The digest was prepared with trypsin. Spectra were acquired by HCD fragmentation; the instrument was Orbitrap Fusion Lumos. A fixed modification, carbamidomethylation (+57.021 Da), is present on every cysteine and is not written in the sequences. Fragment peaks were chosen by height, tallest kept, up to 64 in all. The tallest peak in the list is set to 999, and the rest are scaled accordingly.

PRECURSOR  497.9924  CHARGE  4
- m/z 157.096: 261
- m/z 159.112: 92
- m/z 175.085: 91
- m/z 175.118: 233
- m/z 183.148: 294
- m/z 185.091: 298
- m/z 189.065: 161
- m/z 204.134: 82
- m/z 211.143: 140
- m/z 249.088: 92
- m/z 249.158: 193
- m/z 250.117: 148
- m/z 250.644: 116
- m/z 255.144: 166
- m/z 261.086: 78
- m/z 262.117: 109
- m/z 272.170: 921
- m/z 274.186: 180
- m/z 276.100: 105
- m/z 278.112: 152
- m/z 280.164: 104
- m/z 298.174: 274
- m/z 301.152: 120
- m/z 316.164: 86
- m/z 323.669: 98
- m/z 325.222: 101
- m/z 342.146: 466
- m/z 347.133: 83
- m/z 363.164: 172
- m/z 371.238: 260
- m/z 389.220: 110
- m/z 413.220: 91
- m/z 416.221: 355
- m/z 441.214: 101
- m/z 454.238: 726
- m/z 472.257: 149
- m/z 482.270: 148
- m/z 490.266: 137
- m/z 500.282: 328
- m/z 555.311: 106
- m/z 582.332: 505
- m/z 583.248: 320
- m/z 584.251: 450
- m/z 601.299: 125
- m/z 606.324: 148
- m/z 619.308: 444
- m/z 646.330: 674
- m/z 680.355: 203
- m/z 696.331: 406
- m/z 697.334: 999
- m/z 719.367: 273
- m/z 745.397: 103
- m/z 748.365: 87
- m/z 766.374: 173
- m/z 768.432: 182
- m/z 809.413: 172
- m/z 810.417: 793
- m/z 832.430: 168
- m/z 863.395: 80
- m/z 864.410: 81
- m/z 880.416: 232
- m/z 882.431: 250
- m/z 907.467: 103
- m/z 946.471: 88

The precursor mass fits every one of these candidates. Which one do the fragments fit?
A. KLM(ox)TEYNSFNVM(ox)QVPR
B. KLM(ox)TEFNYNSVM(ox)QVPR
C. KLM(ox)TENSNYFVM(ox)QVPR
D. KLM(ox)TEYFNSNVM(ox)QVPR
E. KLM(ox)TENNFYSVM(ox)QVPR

B
Number of matched b and y ions: 9 for A, 13 for B, 9 for C, 10 for D and 10 for E.

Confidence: secure, 99%
Peak labels: y2 272.17; y5 646.33; y5-64 582.33; b5 619.31; y3 371.24; y1 175.12; b7 880.42; y7-64 768.43; b6 766.37; y7 832.43; y2-17 255.14; b4-18 472.26; y4-17 482.27; b4 490.27; b5-18 601.30; b5-18^2 301.15; b3 389.22; b5-64 555.31; y6 745.40; b3-64 325.22; y5^2 323.67; y8 946.47; b6-18 748.37; b7-17 863.40